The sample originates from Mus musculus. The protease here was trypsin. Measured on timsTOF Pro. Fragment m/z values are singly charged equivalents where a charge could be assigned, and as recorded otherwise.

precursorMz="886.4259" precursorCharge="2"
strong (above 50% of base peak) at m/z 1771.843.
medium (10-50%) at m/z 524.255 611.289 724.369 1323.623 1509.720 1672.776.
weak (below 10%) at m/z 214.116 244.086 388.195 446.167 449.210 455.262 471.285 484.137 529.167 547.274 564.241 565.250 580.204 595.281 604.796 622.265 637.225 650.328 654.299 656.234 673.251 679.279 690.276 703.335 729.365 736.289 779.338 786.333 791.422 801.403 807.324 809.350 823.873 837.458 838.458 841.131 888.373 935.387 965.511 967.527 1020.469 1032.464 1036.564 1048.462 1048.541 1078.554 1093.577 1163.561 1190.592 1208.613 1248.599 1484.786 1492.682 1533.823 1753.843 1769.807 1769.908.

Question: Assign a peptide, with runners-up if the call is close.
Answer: VYWDN(+0.98)GAQIISPHDR
How sure: high

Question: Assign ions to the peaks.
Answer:
m/z 1771.843: prec
m/z 611.289: y5
m/z 1509.720: y13
m/z 524.255: y4
m/z 1672.776: y14
m/z 1323.623: y12
m/z 724.369: y6
m/z 1093.577: y10
m/z 1208.613: y11
m/z 1492.682: y13-NH3
m/z 1036.564: y9
m/z 1048.462: b9
m/z 679.279: b5
m/z 807.324: b7
m/z 965.511: y8
m/z 837.458: y7
m/z 1248.599: b11
m/z 736.289: b6
m/z 604.796: y11 2+
m/z 935.387: b8
m/z 564.241: b4
m/z 779.338: a7
m/z 1190.592: y11-H2O
m/z 1020.469: a9
m/z 580.204: int. YWDN(+0.98)
m/z 449.210: b3

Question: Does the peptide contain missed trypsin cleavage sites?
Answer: No missed sites.